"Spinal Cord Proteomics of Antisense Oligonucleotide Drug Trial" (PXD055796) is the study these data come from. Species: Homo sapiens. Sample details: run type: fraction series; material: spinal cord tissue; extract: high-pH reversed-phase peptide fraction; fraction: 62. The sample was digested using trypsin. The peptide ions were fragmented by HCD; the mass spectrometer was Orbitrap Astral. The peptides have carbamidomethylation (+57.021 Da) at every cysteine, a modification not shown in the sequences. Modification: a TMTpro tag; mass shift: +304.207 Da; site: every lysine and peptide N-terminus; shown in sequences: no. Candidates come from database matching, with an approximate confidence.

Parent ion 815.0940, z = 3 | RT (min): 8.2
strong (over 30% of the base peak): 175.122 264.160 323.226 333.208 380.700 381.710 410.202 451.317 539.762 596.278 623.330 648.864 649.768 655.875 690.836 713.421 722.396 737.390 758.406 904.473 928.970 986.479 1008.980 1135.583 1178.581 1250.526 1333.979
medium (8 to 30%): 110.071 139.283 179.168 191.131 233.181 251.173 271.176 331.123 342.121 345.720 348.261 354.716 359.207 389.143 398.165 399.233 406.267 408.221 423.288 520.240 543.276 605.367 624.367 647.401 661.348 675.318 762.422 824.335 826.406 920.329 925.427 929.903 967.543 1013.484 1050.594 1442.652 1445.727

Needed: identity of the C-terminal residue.
Lysine, K.

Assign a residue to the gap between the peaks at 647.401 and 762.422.
A residue mass of 115.027, that of asparagine (N) with deamidation, matches the observed gap of 115.021.

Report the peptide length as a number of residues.
It has 15 residues.

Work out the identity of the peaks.
b3++ at 381.710, y1 at 451.317, y6++ at 543.276, b8++ at 623.330, b2 at 647.401, y3 at 713.421, b10++ at 737.390, b3 at 762.422

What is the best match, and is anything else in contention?
WRN[Deamidated]GETVPIDEQFDK - 98%

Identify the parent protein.
Kinesin-1 heavy chain (KIF5B, P33176), residues 368 to 382.

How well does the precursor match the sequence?
Calculation gives m/z 815.0965, hence an error of -3.1 ppm.

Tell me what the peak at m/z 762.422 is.
Ion b3 is the peak at m/z 762.422: the first 3 residues (WRN), charge 1+.